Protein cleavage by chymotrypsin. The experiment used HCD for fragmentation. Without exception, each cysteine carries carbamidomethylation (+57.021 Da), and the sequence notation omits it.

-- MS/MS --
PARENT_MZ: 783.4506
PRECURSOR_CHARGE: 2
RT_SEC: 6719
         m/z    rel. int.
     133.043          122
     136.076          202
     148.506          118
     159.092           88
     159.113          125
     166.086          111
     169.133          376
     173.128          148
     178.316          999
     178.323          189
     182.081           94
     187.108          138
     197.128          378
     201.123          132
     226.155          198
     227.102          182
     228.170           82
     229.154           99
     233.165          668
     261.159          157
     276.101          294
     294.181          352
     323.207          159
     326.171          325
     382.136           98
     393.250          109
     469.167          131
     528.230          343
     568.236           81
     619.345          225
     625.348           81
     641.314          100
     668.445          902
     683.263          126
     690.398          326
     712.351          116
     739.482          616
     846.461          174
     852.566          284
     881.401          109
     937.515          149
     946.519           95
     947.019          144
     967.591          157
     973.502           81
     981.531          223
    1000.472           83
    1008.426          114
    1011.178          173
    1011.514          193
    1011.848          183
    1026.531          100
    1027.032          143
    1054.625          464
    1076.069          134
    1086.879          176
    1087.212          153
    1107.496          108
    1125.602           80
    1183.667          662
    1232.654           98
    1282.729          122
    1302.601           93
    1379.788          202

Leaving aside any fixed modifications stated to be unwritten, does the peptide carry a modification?
No, nothing to report.

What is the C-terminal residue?
That is leucine or isoleucine (L/I).

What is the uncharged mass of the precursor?
The calculation (m/z − 1.00728) × 2 returns 1564.887 Da.

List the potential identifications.
SVPVESDIAPVARLL
Match probability: 99%

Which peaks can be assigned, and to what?
a2	159.113
b2	187.108
internal PVE	326.171
internal PVESD	528.230
internal PVESDI	641.314
y6	668.445
y13++	690.398
y7	739.482
y8	852.566
y9	967.591
y10	1054.625
y11	1183.667
y12	1282.729
y13	1379.788

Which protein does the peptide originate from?
Alpha-2-macroglobulin (A2M, Q7SIH1, Bos taurus), residues 527 to 541.

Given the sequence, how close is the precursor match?
Against the calculated m/z of 783.4485, the error is +2.7 ppm.

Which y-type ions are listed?
y6, y7, y8, y9, y10, y11, y12 and y13.

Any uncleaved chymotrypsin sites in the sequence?
missed=1; after L14.